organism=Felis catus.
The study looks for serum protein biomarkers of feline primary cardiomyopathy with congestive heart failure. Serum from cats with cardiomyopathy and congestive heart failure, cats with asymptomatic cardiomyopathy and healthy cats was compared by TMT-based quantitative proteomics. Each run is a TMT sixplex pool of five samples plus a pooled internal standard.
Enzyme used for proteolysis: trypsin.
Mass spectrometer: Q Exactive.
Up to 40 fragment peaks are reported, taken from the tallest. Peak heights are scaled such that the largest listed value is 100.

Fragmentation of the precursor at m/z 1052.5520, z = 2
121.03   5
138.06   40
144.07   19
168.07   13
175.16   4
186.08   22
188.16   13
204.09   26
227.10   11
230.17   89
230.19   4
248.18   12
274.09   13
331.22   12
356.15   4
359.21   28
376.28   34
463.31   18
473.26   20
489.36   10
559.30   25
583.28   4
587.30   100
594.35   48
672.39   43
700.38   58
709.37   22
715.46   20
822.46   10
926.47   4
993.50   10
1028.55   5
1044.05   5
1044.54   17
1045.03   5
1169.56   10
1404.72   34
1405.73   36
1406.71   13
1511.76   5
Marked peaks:
376.28: y1
463.31: y2
594.35: y3
709.37: y4
822.46: y5
1404.72: y10
359.21: b1
473.26: b2
587.30: b3
700.38: b4
926.47: b6
1169.56: b8
331.22: a1
559.30: a3
672.39: a4
1044.05: prec-NH3²⁺
227.10: internal-PE
356.15: internal-PEE
230.17: whole tag
1405.73: y10+i
ID: (+229.16)-ENNIPEENLIDMSK(+229.16)
Assignment confidence: 99%
Also possible: none found
Mods: a TMT 6/10/11-plex tag on the N-terminus and a TMT 6/10/11-plex tag on K14 | Formula: C84[13C]8H152N20[15N]2O31S | Theoretical neutral mass: 2103.0924 Da | Explained intensity: 70% | Backbone bonds with an ion: 11 of 13 | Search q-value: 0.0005 | Species: Felis catus | Precursor neutral mass: 2103.089 Da